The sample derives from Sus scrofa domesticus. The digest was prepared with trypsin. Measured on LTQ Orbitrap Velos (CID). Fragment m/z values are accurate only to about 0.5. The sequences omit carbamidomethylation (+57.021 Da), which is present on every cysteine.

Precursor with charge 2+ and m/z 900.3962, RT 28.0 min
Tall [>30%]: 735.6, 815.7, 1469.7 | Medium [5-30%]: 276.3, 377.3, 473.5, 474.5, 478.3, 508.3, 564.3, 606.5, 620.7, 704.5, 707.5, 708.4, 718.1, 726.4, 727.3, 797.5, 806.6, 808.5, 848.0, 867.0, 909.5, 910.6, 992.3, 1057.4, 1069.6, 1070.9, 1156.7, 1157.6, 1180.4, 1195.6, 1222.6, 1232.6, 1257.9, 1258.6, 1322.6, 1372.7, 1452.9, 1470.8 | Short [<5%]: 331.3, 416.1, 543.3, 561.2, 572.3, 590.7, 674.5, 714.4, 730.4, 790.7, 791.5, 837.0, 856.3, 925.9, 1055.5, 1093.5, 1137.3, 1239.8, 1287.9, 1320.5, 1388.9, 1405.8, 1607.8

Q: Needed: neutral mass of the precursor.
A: Neutral mass = 2 × (m/z − 1.00728) = 1798.778 Da.

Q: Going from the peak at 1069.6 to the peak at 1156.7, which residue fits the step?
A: That is a gap of 87.1, so it matches serine (S) (residue mass 87.0).

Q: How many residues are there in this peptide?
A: Residues: 16.

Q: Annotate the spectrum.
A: y2 +TR (276.3) | y3 +T (377.3) | y4 +T (478.3) | y5 +Q (606.5) | y6 +T (707.5) | y7 +T (808.5) | y8 +T (909.5) | y9 +C (1069.6) | y10 +S (1156.7) | y11 +T (1257.9) | y12 +D (1372.7) | y13 +P (1469.7) | y13(2+) (735.6) | y14(2+) +C (815.7) | b3 +GLC (331.3) | b5 +PD (543.3) | b10 (1093.5) | b12 +TQ (1322.6) | y11-H2O (1239.8) | y14-H2O(2+) (806.6) | b7-NH3 (714.4) | b13-H2O (1405.8) | b15-H2O (1607.8) | y8 M+1 (910.6) | y10 M+1 (1157.6) | y13 M+1 (1470.8)

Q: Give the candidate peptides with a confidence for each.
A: GLCPDTSCTTTQTTTR (99%)

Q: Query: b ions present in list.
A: b3, b5, b10 and b12.

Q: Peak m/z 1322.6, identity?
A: For m/z 1322.6, the assignment is b12: the first 12 residues (GLCPDTSCTTTQ), charge 1+.